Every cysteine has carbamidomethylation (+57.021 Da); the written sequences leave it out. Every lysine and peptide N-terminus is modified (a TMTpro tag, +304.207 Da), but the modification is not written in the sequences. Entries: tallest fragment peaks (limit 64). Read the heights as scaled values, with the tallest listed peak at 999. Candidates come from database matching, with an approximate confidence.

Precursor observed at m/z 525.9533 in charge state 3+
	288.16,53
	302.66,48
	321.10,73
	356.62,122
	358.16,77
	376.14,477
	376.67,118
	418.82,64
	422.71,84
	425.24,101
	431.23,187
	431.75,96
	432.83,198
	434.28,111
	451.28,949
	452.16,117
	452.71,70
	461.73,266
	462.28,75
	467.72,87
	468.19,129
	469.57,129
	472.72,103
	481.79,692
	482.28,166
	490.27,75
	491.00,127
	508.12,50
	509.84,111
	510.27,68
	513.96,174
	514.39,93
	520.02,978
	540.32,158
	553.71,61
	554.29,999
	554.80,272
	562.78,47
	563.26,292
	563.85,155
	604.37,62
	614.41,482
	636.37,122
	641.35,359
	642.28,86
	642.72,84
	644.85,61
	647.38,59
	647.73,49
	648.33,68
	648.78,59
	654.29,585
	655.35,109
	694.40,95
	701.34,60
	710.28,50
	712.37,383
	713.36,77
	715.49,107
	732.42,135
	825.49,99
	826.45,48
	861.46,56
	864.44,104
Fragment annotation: {"520.02": "precursor-H2O+++", "654.29": "b3", "712.37": "y6", "641.35": "y5", "461.73": "y8++", "432.83": "b5++", "540.32": "y4", "468.19": "b6++", "356.62": "y6++", "434.28": "b1", "655.35": "b3 13C", "864.44": "b5", "425.24": "y3", "825.49": "y7", "642.28": "y5 13C", "713.36": "y6 13C", "490.27": "y9++", "644.85": "b9++", "701.34": "b10++", "288.16": "y2", "826.45": "y7 13C"}
Top candidate: EYGPLATDHLR
Est. probability: 99%
PTMs: only the fixed ones; Chemical formula: C64[13C]7H111N17[15N]2O21; Calculated monoisotopic mass: 1574.8377 Da; Bonds covered: 10 of 10; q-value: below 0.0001; Protein match: Arginine deiminase (arcA, A0ABY3WJU1); Organism: Streptomyces formicae; Precursor neutral mass: 1574.838 Da

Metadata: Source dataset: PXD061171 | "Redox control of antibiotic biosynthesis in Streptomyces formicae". The sample was prepared from Streptomyces formicae. Experimental condition: material: whole-cell biomass; medium: SFM agar; time: 5 days growth. The proteins were cleaved with trypsin. Fragmentation by CID; spectra measured on Orbitrap Eclipse. Fragment masses are of low resolution, good to about 0.5 m/z.